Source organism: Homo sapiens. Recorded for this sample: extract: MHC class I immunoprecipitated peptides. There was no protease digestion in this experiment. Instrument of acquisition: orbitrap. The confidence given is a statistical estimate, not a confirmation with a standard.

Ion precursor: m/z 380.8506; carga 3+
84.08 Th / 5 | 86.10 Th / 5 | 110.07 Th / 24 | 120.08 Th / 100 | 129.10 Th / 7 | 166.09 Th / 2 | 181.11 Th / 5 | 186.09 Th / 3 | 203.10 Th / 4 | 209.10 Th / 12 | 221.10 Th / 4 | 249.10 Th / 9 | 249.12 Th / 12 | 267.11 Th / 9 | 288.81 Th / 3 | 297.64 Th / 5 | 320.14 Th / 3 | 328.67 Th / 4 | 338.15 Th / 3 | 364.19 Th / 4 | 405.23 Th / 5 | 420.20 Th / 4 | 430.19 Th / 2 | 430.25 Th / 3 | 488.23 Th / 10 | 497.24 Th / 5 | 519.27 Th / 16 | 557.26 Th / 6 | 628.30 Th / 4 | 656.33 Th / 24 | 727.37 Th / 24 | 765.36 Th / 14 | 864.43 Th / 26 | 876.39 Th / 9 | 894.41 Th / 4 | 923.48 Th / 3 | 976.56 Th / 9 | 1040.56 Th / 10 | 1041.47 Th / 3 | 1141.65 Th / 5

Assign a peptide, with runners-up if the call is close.
FEHAHNMRV
Chance of being right: 0.99

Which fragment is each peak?
- 110.07: imm. H
- 120.08: imm. F
- 181.11: int. HA-CO
- 209.10: int. HA
- 249.10: int. EH-H2O
- 249.12: a2
- 267.11: int. EH
- 288.81: y7³⁺
- 320.14: int. EHA-H2O
- 328.67: y5²⁺
- 338.15: int. EHA
- 364.19: y6²⁺
- 405.23: y3
- 488.23: y8-H2O²⁺
- 497.24: y8²⁺
- 519.27: y4
- 656.33: y5
- 727.37: y6
- 864.43: y7